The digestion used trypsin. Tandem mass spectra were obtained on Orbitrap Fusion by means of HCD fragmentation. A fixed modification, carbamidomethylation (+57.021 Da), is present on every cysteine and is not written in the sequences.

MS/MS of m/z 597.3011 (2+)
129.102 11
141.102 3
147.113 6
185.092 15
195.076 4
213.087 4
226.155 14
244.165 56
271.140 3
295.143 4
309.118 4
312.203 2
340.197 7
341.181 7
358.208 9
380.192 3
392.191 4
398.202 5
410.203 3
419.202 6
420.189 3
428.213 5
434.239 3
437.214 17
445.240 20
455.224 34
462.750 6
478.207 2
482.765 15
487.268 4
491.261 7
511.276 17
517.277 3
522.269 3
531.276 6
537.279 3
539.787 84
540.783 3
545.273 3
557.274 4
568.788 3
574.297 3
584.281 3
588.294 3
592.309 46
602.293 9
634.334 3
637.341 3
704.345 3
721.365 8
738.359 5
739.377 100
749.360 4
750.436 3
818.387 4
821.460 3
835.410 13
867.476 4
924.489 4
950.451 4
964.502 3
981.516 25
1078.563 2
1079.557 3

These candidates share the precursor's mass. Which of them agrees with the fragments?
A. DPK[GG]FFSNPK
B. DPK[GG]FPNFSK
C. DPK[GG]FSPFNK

(A)

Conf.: 99%
Ions assigned: 147.11 y1+, 244.17 y2+, 358.21 y3+, 445.24 y4+, 592.31 y5+, 739.38 y6+, 981.52 y7+, 491.26 y7++, 1078.56 y8+, 539.79 y8++, 213.09 b2+, 455.22 b3+, 602.29 b4+, 749.36 b5+, 129.10 y1-H2O+, 226.16 y2-H2O+, 340.20 y3-H2O+, 341.18 y3-NH3+, 428.21 y4-NH3+, 574.30 y5-H2O+, 721.37 y6-H2O+, 531.28 y8-NH3++, 195.08 b2-H2O+, 437.21 b3-H2O+, 584.28 b4-H2O+, 818.39 b6-H2O+, 185.09 a2+, 588.29 prec-H2O++, 295.14 internal FF, 487.27 internal PK[GG]F, 537.28 internal K[GG]FF, 634.33 internal PK[GG]FF, 835.41 internal PK[GG]FFSN, 1079.56 y8+ iso1